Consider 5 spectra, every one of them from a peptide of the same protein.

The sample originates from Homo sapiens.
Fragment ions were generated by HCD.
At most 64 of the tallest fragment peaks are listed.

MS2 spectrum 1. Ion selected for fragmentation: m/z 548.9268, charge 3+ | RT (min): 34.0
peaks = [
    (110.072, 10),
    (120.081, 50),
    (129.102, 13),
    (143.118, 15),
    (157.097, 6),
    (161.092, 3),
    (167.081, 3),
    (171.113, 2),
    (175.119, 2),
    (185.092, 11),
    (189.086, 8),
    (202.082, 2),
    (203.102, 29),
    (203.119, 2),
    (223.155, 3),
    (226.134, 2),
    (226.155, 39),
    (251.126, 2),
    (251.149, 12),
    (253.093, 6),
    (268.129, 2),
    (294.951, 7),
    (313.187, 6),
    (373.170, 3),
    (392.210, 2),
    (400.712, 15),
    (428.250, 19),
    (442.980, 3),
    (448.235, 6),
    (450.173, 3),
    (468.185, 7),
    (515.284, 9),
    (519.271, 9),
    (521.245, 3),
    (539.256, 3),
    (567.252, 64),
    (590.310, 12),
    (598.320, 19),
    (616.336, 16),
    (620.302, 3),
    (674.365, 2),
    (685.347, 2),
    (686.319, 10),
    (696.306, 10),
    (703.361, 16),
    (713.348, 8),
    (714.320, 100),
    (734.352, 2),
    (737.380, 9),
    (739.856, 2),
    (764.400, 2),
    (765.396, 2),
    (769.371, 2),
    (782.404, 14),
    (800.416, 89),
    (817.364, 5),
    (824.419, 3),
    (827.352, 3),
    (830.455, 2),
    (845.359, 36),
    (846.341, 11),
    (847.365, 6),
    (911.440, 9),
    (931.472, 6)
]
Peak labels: 110.072 imm H; 120.081 imm F; 157.097 y3-H2O++; 161.092 internal ST-CO; 185.092 y2-H2O; 189.086 internal ST; 203.102 y2; 226.155 internal PK; 253.093 b2; 313.187 y3-H2O; 373.170 internal PSTS; 400.712 y8++; 428.250 y4; 450.173 b5-H2O; 468.185 b5; 515.284 y5; 539.256 a6; 567.252 b6; 598.320 y6-H2O; 616.336 y6; 685.347 y7-H2O; 696.306 b7-H2O; 703.361 y7; 714.320 b7; 782.404 y8-H2O; 800.416 y8; 817.364 a8; 827.352 b8-H2O; 845.359 b8
First choice: HDSAGVFMPSTSPKPS
Confidence: almost certain, 99%

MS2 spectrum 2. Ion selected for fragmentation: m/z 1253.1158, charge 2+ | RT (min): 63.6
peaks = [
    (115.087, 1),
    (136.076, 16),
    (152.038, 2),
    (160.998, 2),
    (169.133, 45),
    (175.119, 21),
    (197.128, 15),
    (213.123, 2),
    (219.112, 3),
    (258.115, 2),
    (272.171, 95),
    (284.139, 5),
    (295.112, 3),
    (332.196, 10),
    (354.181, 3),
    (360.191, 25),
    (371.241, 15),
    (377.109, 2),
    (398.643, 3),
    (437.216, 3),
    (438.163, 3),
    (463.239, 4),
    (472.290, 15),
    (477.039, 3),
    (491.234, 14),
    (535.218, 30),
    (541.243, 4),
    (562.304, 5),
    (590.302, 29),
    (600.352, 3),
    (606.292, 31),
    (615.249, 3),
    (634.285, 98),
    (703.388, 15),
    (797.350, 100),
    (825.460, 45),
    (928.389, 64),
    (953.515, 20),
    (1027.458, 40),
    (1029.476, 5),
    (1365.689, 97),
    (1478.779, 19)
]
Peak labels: 136.076 imm Y; 169.133 internal PV-CO; 175.119 y1; 197.128 internal PV; 272.171 y2; 284.139 internal PW; 295.112 internal YM; 360.191 internal YPV; 371.241 y3; 438.163 b3; 472.290 y4; 491.234 internal PVYM; 535.218 b4; 541.243 internal PWEQ; 590.302 internal PVYMV; 600.352 y5; 606.292 a5; 634.285 b5; 703.388 internal PVYMVL; 797.350 b6; 825.460 y7; 928.389 b7; 953.515 y8; 1027.458 b8; 1365.689 y11; 1478.779 y12
First choice: (pyro)-QYYPVYMVLPWEQPQQTVPR
Confidence: almost certain, 99%

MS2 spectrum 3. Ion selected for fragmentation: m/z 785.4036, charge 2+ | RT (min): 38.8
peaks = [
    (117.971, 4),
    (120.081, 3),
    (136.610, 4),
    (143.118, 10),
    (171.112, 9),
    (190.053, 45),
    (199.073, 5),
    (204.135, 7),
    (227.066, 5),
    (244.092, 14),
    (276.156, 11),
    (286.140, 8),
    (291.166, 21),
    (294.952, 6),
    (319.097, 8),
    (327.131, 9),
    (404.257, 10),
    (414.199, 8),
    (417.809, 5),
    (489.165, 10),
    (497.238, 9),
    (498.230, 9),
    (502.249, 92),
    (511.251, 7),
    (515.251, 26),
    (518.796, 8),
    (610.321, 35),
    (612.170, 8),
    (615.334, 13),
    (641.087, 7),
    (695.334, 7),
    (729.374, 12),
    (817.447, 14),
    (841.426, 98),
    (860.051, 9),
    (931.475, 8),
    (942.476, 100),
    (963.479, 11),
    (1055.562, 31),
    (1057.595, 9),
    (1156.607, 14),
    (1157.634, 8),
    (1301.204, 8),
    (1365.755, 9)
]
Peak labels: 143.118 a2; 171.112 b2; 244.092 internal DQ; 276.156 y2; 286.140 b3; 414.199 b4; 497.238 b5-H2O; 502.249 y4; 515.251 b5; 610.321 b6-H2O; 615.334 y5; 729.374 b7; 841.426 y7; 942.476 y8; 1055.562 y9; 1156.607 y10
First choice: AVDQTITPELPEEK
Confidence: almost certain, 99%

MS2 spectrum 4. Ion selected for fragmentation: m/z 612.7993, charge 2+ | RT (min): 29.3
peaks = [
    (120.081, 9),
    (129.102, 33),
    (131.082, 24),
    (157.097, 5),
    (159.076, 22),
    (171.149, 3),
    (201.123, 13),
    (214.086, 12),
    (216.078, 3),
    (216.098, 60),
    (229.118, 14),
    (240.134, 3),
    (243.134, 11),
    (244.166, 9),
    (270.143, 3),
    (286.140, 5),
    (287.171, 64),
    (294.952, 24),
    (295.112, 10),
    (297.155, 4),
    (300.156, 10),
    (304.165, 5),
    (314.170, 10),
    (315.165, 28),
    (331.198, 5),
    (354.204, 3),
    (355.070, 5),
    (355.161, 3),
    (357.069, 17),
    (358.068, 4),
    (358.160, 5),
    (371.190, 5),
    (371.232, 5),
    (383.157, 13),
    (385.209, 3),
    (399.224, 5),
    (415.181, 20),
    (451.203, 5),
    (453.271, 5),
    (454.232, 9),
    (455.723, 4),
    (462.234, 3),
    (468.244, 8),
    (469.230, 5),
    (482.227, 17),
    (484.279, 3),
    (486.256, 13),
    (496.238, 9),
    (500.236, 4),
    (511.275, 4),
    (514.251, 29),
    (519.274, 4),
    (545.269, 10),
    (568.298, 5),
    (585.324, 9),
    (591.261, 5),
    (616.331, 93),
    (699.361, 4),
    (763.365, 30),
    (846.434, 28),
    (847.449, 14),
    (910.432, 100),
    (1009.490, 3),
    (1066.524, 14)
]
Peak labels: 120.081 imm F; 129.102 y1-H2O; 131.082 a2; 157.097 internal GV; 159.076 b2; 216.098 b3; 244.166 y2; 286.140 internal PST; 287.171 a4; 295.112 internal FM(ox); 297.155 b4-H2O; 300.156 y6-NH3++; 304.165 internal GVF; 314.170 y3-NH3; 315.165 b4; 331.198 y3; 451.203 internal GVFM(ox); 455.723 y8++; 462.234 b5; 519.274 y5; 545.269 b6-CH4SO; 591.261 b6-H2O; 616.331 y6; 763.365 y7; 846.434 y8-CH4SO; 910.432 y8; 1066.524 y10
First choice: SAGVFM(ox)PSTSPK
Confidence: almost certain, 99%

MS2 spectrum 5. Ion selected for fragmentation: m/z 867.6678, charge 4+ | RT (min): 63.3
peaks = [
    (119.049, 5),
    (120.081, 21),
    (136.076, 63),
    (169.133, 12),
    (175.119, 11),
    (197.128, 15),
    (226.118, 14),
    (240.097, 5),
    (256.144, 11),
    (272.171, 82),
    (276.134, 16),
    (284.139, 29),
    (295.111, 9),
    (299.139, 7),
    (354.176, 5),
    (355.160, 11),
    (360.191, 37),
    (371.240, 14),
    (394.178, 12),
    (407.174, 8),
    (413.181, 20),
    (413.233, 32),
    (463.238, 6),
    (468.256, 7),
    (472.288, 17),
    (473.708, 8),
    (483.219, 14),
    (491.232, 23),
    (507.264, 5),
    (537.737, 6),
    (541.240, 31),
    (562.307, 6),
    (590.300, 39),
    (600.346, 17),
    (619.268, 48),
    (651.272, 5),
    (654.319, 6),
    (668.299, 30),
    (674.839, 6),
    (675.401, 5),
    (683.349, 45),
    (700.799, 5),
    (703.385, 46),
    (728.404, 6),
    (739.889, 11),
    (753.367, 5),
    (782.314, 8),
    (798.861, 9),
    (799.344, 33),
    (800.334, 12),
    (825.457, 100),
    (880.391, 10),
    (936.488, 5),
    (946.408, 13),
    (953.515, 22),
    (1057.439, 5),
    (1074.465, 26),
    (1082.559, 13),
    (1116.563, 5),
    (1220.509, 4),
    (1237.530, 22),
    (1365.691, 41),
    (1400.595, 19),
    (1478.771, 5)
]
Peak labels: 120.081 imm F; 136.076 imm Y; 169.133 internal PV-CO; 175.119 y1; 197.128 internal PV; 226.118 b2; 256.144 internal PW-CO; 272.171 y2; 276.134 internal FQ; 284.139 internal PW; 295.111 internal YM; 354.176 internal QPQ; 355.160 b3; 360.191 internal YPV; 371.240 y3; 394.178 internal VYM; 407.174 internal QMF; 413.181 internal PWE; 413.233 y7++; 468.256 y8-H2O++; 472.288 y4; 483.219 b4; 491.232 internal PVYM; 507.264 internal YMVL; 541.240 internal PWEQ; 590.300 internal PVYMV; 600.346 y5; 651.272 b6-NH3; 668.299 b6; 674.839 y11-NH3++; 683.349 y11++; 703.385 internal PVYMVL; 728.404 y6; 739.889 y12++; 782.314 b7-NH3; 799.344 b7; 825.457 y7; 946.408 b8; 953.515 y8; 1057.439 b9-NH3; 1074.465 b9; 1082.559 y9; 1220.509 b10-NH3; 1237.530 b10; 1365.691 y11; 1400.595 b11; 1478.771 y12
First choice: PQEQGQMFQYYPVYMVLPWEQPQQTVPR
Confidence: almost certain, 99%

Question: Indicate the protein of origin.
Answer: Odontogenic ameloblast-associated protein (ODAM, A1E959).

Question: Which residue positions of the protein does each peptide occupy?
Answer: PQEQGQMFQYYPVYMVLPWEQPQQTVPR (136-163), QYYPVYMVLPWEQPQQTVPR (144-163), HDSAGVFMPSTSPKPS (234-249), SAGVFMPSTSPK (236-247), AVDQTITPELPEEK (257-270).

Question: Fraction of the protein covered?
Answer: 58 of 279 residues (21%).